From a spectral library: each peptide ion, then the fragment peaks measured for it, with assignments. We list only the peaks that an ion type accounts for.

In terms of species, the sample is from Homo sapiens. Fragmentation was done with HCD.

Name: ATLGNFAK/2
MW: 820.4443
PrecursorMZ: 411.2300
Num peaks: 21
120.081 6 F immonium
129.103 20 y(1)-H2O
130.087 9 y(1)-NH3
145.098 42 a(2)
147.113 6 y(1)
155.082 5 b(2)-H2O
172.072 4 internal-GN
173.093 30 b(2)
187.144 25 internal-TL-CO
197.129 6 internal-TL-H2O
215.139 4 internal-TL
218.151 6 y(2)
285.157 15 internal-LGN
319.141 14 internal-GNF
325.188 7 y(6)²⁺
365.220 15 y(3)
390.178 5 internal-GNFA
479.262 9 y(4)
536.284 95 y(5)
649.369 100 y(6)
750.412 17 y(7)
Confidence in the match: 99%

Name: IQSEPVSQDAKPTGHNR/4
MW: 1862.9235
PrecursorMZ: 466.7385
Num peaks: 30
175.119 13 y(1)
225.124 7 b(2)-NH3
242.150 16 b(2)
284.160 3 internal-PVS
289.163 4 y(2)
314.134 8 internal-SEP
329.181 4 b(3)
331.125 18 internal-SQD
341.174 15 y(6)²⁺
402.162 6 internal-SQDA
405.222 5 y(7)²⁺
440.214 7 b(4)-H2O
440.740 5 y(8)²⁺
458.224 11 b(4)
469.576 6 y(13)³⁺
483.242 8 y(4)
498.254 6 y(9)²⁺
527.246 8 internal-PVSQD
553.771 7 y(10)-NH3²⁺
584.290 7 y(5)
605.800 28 y(11)²⁺
655.334 8 y(12)²⁺
663.330 4 y(6)-H2O
664.316 5 y(6)-NH3
681.343 100 y(6)
703.859 9 y(13)²⁺
809.439 9 y(7)
880.474 5 y(8)
995.503 7 y(9)
1210.593 4 y(11)
Confidence in the match: 99%

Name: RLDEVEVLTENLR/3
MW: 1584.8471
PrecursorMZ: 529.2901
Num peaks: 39
175.119 4 y(1)
185.165 5 internal-VL-CO
187.144 1 internal-LT-CO
201.124 1 internal-LD-CO
203.103 1 internal-TE-CO
213.160 3 internal-VL
215.139 3 internal-LT
229.118 3 internal-LD
231.097 2 internal-TE
288.203 1 y(2)
307.170 2 b(5)²⁺
316.672 8 y(5)²⁺
364.207 6 y(6)-H2O²⁺
371.691 8 b(6)²⁺
373.214 9 y(6)²⁺
385.219 3 b(3)
402.246 13 y(3)
413.744 8 y(7)-H2O²⁺
421.224 6 b(7)²⁺
422.751 1 y(7)²⁺
477.768 1 b(8)²⁺
513.279 1 y(4)-H2O
514.263 25 b(4)
523.287 16 prec-H2O³⁺
523.620 31 prec-NH3³⁺
531.289 31 y(4)
585.334 3 a(5)
613.330 26 b(5)
632.336 100 y(5)
714.379 3 a(6)
727.409 8 y(6)-H2O
742.373 87 b(6)
745.422 46 y(6)
813.444 4 a(7)
841.442 65 b(7)
844.487 15 y(7)
954.524 8 b(8)
955.526 9 y(8)-H2O
973.534 4 y(8)
Confidence in the match: 99%